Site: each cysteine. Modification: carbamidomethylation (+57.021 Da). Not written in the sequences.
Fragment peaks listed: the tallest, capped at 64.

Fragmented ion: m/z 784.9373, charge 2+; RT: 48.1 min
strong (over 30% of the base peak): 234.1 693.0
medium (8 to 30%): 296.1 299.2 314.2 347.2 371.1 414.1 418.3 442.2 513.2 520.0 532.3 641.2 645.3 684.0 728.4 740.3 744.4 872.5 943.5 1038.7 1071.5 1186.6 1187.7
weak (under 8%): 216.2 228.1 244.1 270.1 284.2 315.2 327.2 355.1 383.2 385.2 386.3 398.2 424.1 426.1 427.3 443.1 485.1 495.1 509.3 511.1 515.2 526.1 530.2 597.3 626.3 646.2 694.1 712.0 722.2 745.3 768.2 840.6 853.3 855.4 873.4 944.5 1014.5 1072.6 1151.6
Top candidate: IAPTDGAAQVLNAISK
ID confidence: 0.99
Mods: none; Theoretical neutral mass: 1567.8570 Da; Precursor mass error: +2.0 ppm; Explained intensity: 60%; Bonds covered: 13 of 15; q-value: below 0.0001; Protein: Probable xanthine dehydrogenase subunit D (pucD, O32144); Species: Bacillus subtilis; Neutral mass: 1567.860 Da; Order taken from the database: P3-T4, S15-K16
Ion assignments: y2 (234.1); y3 (347.2); y4 (418.3); y5 (532.3); y6 (645.3); y7 (744.4); y8 (872.5); y9 (943.5); y10 (1014.5); y11 (1071.5); y12 (1186.6); y14++ (693.0); y15++ (728.4); b4 (383.2); b7 (626.3); b12 (1151.6); y5-NH3 (515.2); y8-NH3 (855.4); y14-H2O++ (684.0); y6 isotope (646.2); y7 isotope (745.3); y8 isotope (873.4); y9 isotope (944.5); y11 isotope (1072.6); y12 isotope (1187.7)

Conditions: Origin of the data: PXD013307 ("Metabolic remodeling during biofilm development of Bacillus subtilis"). The biological source of the sample is Bacillus subtilis subsp. subtilis NCIB 3610 = ATCC 6051 = DSM 10. Recorded for this sample: strain: NCIB 3610; material: pellicle biofilm cells; time: 28 h. The protease used was trypsin. Fragmentation technique: HCD. The fragment scans are low resolution (about ±0.5 m/z).